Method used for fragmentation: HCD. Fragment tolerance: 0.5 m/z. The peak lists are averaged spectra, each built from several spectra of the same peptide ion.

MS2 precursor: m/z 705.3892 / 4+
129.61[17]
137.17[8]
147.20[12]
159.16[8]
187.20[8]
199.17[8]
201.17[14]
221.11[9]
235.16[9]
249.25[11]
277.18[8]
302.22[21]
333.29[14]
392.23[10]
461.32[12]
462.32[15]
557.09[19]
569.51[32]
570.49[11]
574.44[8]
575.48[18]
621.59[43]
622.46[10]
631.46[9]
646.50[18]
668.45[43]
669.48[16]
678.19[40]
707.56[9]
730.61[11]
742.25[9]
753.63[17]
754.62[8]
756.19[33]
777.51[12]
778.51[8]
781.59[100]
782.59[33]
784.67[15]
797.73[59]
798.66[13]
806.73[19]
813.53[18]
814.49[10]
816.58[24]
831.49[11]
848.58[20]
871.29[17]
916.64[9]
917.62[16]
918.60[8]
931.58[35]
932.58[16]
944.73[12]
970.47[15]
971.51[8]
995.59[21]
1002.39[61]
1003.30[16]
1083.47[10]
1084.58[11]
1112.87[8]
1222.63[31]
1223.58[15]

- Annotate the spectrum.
  781.59	b7
1002.39	b18^2
797.73	b15-H2O^2
621.59	b11^2
668.45	b6
678.19	b12^2
931.58	y9
756.19	b14^2
782.59	b7 isotope
569.51	b5
816.58	y8
806.73	b15^2
557.09	b10^2
575.48	y5
646.50	y6
753.63	a7
871.29	b16-H2O^2
669.48	b6 isotope
932.58	y9 isotope
462.32	y4
333.29	y3
147.20	y1
944.73	b17^2
570.49	b5 isotope
1112.87	b10

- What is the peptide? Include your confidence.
  RLLADVIPPHEIGVTFEDIGALESVK
Confidence: very strong
Other possibilities: none close